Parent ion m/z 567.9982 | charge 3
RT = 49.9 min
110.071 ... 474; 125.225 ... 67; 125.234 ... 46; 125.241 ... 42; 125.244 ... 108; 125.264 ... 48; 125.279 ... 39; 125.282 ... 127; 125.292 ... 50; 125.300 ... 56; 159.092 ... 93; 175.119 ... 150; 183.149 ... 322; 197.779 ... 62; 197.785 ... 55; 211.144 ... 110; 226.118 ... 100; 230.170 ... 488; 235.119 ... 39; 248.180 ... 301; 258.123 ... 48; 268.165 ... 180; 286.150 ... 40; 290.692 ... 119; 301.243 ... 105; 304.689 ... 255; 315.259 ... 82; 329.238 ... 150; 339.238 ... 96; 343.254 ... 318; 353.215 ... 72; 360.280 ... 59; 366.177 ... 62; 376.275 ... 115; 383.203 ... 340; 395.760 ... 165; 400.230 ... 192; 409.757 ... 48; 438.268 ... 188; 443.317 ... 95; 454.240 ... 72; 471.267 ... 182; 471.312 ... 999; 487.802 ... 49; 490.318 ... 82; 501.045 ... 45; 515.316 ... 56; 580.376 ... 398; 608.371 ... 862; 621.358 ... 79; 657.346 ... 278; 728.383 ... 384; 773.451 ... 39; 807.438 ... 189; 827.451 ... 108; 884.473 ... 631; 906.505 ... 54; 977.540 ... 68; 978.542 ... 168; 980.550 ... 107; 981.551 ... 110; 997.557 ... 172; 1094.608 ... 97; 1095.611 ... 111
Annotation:
imm. H 110.071
imm. W 159.092
y1 175.119
int PL-CO 183.149
int PL 211.144
int PQ 226.118
whole tag 230.170
int HP 235.119
int AW 258.123
int PLG 268.165
y2-NH3 286.150
b3^2+ 304.689
a1 315.259
b1 343.254
b4^2+ 353.215
y3-NH3 383.203
y3 400.230
b5^2+ 409.757
b6^2+ 438.268
a2 443.317
y4-NH3 454.240
y4 471.267
b2 471.312
b7^2+ 487.802
a3 580.376
b3 608.371
y5 657.346
y6 728.383
y7 827.451
y8 884.473
y9 997.557
y10 1094.608
y10 isotope 1095.611
Proposed sequence: [TMT6plex]-LQHPLGVAWAPQR, probability 0.99
Formula: C76[13C]4H125N22[15N]O18
Monoisotopic mass: 1700.9677 Da
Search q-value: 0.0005
Precursor neutral mass: 1700.973 Da

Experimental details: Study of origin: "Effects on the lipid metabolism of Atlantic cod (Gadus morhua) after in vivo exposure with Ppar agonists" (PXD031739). Derived from Gadus morhua. Recorded for this sample: material: liver. Proteolysis: trypsin. These are HCD spectra acquired on Q Exactive.